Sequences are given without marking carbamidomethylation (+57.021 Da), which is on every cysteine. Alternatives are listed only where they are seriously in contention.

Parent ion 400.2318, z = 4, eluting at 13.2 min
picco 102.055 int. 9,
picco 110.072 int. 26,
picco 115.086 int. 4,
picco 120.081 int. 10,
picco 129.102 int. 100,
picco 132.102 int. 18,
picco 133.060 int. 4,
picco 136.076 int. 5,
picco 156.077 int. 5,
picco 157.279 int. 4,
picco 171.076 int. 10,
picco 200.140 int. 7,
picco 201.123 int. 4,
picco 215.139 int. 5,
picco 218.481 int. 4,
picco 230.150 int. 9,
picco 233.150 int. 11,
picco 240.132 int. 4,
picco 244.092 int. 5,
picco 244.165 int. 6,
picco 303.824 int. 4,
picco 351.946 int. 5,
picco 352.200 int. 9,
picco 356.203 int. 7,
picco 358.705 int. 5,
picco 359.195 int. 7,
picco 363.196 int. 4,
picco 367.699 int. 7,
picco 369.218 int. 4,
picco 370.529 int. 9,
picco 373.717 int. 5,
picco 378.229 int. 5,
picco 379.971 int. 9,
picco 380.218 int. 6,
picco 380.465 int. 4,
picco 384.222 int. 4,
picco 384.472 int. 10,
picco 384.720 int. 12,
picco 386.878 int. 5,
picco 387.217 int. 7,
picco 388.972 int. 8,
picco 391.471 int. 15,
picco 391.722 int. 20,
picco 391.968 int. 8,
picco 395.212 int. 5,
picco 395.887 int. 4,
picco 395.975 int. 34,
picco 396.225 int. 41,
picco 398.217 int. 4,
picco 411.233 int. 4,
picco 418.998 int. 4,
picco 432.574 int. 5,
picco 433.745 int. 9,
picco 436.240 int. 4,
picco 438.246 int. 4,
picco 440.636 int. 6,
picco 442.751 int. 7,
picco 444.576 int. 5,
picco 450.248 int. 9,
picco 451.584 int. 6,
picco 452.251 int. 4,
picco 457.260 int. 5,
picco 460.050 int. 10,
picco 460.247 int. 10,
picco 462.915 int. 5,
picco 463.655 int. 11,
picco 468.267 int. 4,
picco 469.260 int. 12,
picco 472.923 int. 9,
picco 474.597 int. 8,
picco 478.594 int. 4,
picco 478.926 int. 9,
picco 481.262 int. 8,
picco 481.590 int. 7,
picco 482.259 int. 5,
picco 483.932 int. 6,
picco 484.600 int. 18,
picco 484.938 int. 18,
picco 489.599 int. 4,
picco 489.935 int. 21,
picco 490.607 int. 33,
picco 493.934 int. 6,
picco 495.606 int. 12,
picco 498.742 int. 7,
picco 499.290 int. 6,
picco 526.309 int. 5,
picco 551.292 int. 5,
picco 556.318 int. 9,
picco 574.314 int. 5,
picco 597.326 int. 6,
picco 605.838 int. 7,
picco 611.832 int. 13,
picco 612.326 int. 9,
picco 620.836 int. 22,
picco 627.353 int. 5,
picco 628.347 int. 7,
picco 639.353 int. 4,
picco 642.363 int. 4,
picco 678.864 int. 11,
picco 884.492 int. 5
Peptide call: KTKENLEKTRHTL [confident]
Mods: none | Elemental formula: C68H120N22O22 | Calculated monoisotopic mass: 1596.8948 Da | Cleavages seen: 11 of 12 | Protein match: Caveolae-associated protein 1 (CAVIN1, Q6NZI2) | Protein positions: 258-270 | Taxon: Homo sapiens | Neutral mass: 1596.898 Da | Order not shown by the fragments: R10-H11
Peaks accounted for:
132.10	y1
233.15	y2
526.31	y4
627.35	y5
378.23	y6²⁺
884.49	y7
442.75	y7²⁺
499.29	y8²⁺
556.32	y9²⁺
620.84	y10²⁺
490.61	y12³⁺
230.15	b2
215.14	y2-H2O
352.20	y3-H2O
433.75	y7-H2O²⁺
611.83	y10-H2O²⁺
612.33	y10-NH3²⁺
395.98	p-NH3⁴⁺
359.20	int. TKE
395.21	int. TRH
102.06	imm E
110.07	imm H
396.23	p-NH3⁴⁺ isotope

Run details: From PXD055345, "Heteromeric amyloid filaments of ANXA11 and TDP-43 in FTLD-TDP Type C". The sample analysed here came from Homo sapiens. Experimental condition: material: prefrontal cortex, sarkosyl-insoluble filament extract; clinical group: FTLD-TDP type C; extract: sarkosyl-insoluble, chymotrypsin digest; fraction: 4. Proteolysis was carried out with chymotrypsin. Peptides were fragmented with HCD and the spectra were recorded on Q Exactive Plus.